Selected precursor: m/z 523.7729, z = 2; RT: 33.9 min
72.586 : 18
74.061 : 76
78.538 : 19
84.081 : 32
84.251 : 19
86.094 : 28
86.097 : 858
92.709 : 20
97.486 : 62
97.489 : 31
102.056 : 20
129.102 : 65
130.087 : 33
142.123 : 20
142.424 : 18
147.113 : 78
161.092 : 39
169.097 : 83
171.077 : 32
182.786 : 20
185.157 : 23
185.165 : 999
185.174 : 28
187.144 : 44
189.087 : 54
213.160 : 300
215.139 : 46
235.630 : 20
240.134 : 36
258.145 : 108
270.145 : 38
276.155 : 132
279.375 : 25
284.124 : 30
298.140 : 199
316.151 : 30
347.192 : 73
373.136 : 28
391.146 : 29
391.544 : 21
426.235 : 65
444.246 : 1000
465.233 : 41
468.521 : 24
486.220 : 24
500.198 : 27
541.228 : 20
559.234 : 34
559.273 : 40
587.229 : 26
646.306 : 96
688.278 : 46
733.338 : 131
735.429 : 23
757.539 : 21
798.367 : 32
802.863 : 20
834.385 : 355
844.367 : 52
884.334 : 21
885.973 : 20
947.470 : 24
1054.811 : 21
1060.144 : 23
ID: VLTSSDPAEK (very high)
Modifications: none | Molecular formula: C44H75N11O18 | Calculated mass: 1045.5292 Da | Error: +2.0 ppm | Matched intensity: 84% | Bonds covered: 9 of 9 | Observed mass: 1045.531 Da | Stretches of unproven order: none
Peak annotations: 147.113 is y1; 276.155 is y2; 347.192 is y3; 444.246 is y4; 559.273 is y5; 646.306 is y6; 733.338 is y7; 834.385 is y8; 947.470 is y9; 213.160 is b2; 129.102 is y1-18; 130.087 is y1-17; 258.145 is y2-18; 426.235 is y4-18; 465.233 is y9-18(2+); 185.165 is a2; 161.092 is internal-TS-28; 169.097 is internal-PA; 171.077 is internal-TS-18; 187.144 is internal-LT-28; 189.087 is internal-TS; 215.139 is internal-LT; 284.124 is internal-DPA; 298.140 is internal-PAE; 391.146 is internal-TSSD; 74.061 is imm. T; 84.081 is imm. K-17; 86.097 is imm. L/I; 102.056 is imm. E

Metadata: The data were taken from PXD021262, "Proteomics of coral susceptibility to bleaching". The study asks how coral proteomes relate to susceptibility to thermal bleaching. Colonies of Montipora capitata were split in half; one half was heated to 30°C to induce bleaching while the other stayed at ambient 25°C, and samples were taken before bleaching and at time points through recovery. Experimental condition: organism: Montipora capitata; material: coral tissue and skeletal matrix. Proteolytic enzyme: trypsin. Measured on Q Exactive (HCD).